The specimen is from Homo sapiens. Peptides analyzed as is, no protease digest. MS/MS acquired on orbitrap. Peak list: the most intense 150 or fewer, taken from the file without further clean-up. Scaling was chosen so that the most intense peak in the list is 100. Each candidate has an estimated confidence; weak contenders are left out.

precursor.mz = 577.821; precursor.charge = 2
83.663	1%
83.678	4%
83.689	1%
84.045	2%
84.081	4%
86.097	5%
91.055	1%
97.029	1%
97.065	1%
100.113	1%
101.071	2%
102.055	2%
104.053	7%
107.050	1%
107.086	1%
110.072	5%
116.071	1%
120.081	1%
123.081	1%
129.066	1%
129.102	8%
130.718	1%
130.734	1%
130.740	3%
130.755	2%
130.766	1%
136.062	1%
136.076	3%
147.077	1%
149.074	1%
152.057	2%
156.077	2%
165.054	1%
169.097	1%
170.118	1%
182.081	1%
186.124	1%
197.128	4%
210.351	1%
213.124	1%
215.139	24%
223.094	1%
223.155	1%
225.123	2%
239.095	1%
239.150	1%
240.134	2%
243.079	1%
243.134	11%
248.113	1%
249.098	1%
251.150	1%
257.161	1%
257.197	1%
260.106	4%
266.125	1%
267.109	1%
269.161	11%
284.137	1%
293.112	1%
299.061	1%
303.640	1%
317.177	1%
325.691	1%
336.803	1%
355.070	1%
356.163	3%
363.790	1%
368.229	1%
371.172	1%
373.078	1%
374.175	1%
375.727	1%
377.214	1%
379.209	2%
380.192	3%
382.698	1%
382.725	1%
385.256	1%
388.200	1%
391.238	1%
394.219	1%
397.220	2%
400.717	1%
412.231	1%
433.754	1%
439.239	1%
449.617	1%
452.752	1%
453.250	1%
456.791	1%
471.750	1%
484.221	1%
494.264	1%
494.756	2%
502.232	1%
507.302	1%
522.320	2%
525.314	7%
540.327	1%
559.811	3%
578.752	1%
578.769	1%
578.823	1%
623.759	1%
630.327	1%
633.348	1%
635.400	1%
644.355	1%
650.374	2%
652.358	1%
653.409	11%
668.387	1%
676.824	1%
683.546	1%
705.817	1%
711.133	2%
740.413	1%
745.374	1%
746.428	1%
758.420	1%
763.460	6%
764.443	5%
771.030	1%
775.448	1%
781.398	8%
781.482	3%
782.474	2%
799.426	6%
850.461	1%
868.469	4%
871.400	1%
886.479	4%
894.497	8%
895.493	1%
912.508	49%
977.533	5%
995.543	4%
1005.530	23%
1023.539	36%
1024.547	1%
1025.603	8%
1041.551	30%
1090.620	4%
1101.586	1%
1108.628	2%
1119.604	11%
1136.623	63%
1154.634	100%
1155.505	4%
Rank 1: EIMQKKQHL 99%
Modifications: none | Elemental formula: C50H87N15O14S | Calculated monoisotopic mass: 1153.6278 Da | Share of listed intensity explained: 58% | Measured neutral mass: 1153.627 Da | Order taken from the database: E1-I2
Assigned peaks: 84.045 E-18 immonium, 84.081 K-17 immonium, 86.097 L/I immonium, 101.071 Q immonium, 102.055 a(1), 104.053 M immonium, 110.072 H immonium, 215.139 a(2), 225.123 b(2)-18, 243.134 b(2), 251.150 y(2)-18, 257.161 QK internal, 257.197 KK internal, 260.106 MQ internal, 266.125 QH internal, 269.161 y(2), 356.163 b(3)-18, 374.175 b(3), 379.209 y(3)-18, 380.192 y(3)-17, 382.725 y(6)-17^2+, 385.256 QKK internal, 388.200 MQK internal, 391.238 y(6)^2+, 394.219 KQH internal, 397.220 y(3), 484.221 b(4)-18, 502.232 b(4), 507.302 y(4)-18, 525.314 y(4), 630.327 b(5), 653.409 y(5), 740.413 b(6)-18, 758.420 b(6), 764.443 y(6)-17, 868.469 b(7)-18, 886.479 b(7), 912.508 y(7), 995.543 a(8), 1005.530 b(8)-18, 1023.539 b(8), 1024.547 b(8) M+1, 1154.634 prec